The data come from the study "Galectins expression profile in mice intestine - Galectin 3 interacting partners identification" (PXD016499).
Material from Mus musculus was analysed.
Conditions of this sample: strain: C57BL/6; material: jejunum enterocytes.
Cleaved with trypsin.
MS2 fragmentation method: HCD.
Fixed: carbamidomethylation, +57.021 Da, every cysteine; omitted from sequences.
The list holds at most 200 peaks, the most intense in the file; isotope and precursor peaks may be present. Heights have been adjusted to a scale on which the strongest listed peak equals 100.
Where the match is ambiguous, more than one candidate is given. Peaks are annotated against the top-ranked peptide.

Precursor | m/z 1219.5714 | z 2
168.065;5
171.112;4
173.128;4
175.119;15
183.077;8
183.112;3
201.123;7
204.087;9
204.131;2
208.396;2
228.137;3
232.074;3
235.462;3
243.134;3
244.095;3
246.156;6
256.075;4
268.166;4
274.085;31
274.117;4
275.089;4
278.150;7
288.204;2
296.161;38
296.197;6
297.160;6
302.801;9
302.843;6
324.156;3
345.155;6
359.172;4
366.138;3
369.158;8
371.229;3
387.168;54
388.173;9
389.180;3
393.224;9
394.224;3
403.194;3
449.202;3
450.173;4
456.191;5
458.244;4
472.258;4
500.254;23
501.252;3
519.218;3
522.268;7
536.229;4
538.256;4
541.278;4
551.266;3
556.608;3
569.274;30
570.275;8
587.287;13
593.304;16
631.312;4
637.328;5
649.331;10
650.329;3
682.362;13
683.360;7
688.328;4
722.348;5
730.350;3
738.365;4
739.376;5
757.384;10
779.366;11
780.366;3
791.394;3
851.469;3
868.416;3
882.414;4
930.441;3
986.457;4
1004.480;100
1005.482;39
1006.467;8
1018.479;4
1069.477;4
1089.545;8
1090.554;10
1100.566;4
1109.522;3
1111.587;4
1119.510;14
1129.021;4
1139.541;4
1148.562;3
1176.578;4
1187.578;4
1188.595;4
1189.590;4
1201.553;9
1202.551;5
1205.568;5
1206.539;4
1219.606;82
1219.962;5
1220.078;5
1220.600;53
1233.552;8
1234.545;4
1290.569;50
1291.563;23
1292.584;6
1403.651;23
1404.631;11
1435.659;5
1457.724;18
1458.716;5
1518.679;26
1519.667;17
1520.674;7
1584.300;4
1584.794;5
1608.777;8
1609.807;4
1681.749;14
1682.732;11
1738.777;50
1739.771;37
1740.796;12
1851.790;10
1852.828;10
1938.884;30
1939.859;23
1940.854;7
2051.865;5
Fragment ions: 175.119: y1 +R; 246.156: y2 +A; 393.224: y3 +F; 522.268: y4 +E; 593.304: y5 +A; 722.348: y6 +E; 779.366: y7 +G; 1004.480: y9 +PQ; 1119.510: y10 +D; 1233.552: y11 +N; 1290.569: y12 +G; 1403.651: y13 +I; 1518.679: y14 +D; 1681.749: y15 +Y; 1738.777: y16 +G; 1938.884: y18 +SL; 274.085: b2 +[Acetyl]-AC; 387.168: b3 +L; 500.254: b4 +I; 587.287: b5 +S; 757.384: b7 +LG; 1148.562: b10 +YDI; 986.457: y9-H2O; 256.075: b2-H2O; 369.158: b3-H2O; 569.274: b5-H2O; 682.362: b6-H2O; 739.376: b7-H2O; 1187.578: b11-H2O; 359.172: a3; 472.258: a4; 171.112: int LG; 173.128: int IS-CO; 183.112: int IS-H2O; 201.123: int IS; 371.229: int ISLG; 449.202: int LGYD; 275.089: b2 isotope; 388.173: b3 isotope; 389.180: b3 2nd isotope; 394.224: y3 isotope; 570.275: b5-H2O isotope; 683.360: b6-H2O isotope; 780.366: y7 isotope; 1005.482: y9 isotope; 1234.545: y11 isotope; 1291.563: y12 isotope; 1739.771: y16 isotope
Leading candidate: [Acetyl]-ACLISLGYDIGNDPQGEAEFAR
Probability correct: 85%
Elemental formula: C105H160N28O37S; Monoisotopic mass: 2437.1220 Da; Precursor error: +2.6 ppm; Matched intensity: 55%; Backbone bonds with an ion: 19 of 21; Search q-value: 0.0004; Protein match: Alpha-actinin-1 (Actn1, Q7TPR4); Taxon: Mus musculus; Measured neutral mass: 2437.128 Da; Stretches of unproven order: A1-C2, P14-Q15